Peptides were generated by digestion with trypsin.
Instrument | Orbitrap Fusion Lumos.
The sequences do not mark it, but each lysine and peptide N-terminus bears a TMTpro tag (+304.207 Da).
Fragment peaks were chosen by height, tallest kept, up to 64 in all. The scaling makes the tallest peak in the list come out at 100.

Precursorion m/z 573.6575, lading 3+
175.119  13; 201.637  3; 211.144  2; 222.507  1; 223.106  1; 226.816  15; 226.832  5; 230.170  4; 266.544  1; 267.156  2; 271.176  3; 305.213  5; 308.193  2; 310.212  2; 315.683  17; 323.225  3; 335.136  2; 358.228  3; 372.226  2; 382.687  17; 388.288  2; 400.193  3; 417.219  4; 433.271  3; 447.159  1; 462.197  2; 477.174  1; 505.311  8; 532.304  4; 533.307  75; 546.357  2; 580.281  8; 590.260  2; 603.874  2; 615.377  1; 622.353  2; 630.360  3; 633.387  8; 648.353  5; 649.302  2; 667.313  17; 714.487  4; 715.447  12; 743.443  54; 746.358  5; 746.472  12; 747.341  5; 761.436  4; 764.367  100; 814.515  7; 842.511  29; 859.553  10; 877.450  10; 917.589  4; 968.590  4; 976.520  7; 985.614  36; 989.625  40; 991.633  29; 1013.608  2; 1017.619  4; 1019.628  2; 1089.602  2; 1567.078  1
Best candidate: PMPIVIPSYNGAR
Estimated confidence: 99%
Formula: C72[13C]7H128N18[15N]2O20S
Precursor error: -0.2 ppm
Matched intensity: 62%
Annotation:
m/z 175.119: y1
m/z 211.144: int. PI
m/z 305.213: tag ion
m/z 310.212: int. PIV
m/z 335.136: int. YNG
m/z 382.687: y7++
m/z 400.193: y4-NH3
m/z 417.219: y4
m/z 462.197: int. PSYN
m/z 505.311: a2
m/z 533.307: b2
m/z 580.281: y5
m/z 590.260: int. PSYNGA
m/z 630.360: b3
m/z 649.302: y6-H2O
m/z 667.313: y6
m/z 715.447: a4
m/z 743.443: b4
m/z 746.358: y7-H2O
m/z 747.341: y7-NH3
m/z 764.367: y7
m/z 814.515: a5
m/z 842.511: b5
m/z 877.450: y8
m/z 976.520: y9
m/z 1089.602: y10